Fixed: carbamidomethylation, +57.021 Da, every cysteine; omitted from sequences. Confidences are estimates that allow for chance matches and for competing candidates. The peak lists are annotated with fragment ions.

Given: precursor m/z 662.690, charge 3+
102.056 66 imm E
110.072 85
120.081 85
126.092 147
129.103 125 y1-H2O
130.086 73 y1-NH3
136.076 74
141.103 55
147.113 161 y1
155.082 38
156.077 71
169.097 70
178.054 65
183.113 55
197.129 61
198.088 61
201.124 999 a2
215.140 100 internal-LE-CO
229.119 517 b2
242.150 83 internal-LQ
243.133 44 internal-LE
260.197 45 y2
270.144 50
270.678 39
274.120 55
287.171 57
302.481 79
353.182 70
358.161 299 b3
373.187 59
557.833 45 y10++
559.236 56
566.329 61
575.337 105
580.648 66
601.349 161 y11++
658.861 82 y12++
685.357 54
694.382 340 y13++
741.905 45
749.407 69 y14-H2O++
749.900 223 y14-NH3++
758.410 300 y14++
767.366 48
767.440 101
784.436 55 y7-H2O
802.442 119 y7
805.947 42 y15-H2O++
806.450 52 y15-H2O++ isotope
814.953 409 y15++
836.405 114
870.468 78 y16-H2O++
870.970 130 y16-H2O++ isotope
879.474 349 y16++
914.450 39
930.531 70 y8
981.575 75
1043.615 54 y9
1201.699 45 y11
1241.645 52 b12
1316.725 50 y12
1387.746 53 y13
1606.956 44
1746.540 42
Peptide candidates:
#1 DLELQADSAIKGREEAIK (99%)
Modifications: none
Calculated monoisotopic mass: 1985.0429 Da
Share of listed intensity explained: 71%
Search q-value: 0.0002
From protein: Myosin-11 (MYH11, P35749)
Residues: 1628-1645
Species: Homo sapiens
Order not fixed by the main ion series: D1-L2, R13-A16

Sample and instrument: Origin (species): Homo sapiens. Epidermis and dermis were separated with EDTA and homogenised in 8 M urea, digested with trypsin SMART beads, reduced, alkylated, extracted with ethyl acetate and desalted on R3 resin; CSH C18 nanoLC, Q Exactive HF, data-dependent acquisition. The protease used was trypsin.